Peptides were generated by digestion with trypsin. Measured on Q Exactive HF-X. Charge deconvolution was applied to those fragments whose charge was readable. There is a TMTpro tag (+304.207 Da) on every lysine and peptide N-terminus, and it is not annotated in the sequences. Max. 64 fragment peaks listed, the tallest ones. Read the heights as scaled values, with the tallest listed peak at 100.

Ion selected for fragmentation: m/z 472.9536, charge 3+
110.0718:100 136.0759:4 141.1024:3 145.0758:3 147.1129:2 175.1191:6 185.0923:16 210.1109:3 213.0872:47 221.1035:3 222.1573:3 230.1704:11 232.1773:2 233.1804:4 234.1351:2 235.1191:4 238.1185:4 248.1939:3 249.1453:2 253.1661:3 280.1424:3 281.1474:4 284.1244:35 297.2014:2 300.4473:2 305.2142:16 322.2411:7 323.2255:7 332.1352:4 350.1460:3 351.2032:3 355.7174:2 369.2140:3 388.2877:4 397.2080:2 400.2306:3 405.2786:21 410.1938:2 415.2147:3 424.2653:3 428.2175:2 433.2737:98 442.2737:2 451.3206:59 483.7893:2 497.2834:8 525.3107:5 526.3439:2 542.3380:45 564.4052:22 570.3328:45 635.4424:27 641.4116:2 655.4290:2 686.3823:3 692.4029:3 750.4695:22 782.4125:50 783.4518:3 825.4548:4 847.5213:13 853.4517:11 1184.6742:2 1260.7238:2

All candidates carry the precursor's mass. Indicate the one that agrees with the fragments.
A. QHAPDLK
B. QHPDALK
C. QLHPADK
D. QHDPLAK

B, sequence QHPDALK. b and y ions that find a matching peak: 7 for A, 10 for B, 2 for C and 7 for D.

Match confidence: 0.99
What each peak is:
mz,ion
451.3206,y1
564.4052,y2
635.4424,y3
750.4695,y4
847.5213,y5
424.2653,y5(2+)
433.2737,b1
570.3328,b2
782.4125,b4
853.4517,b5
483.7893,y6-H2O(2+)
405.2786,a1
542.3380,a2
825.4548,a5
185.0923,internal PD-CO
213.0872,internal PD
235.1191,internal HP
284.1244,internal PDA
350.1460,internal HPD
397.2080,internal PDAL
110.0718,immonium H
305.2142,cleaved tag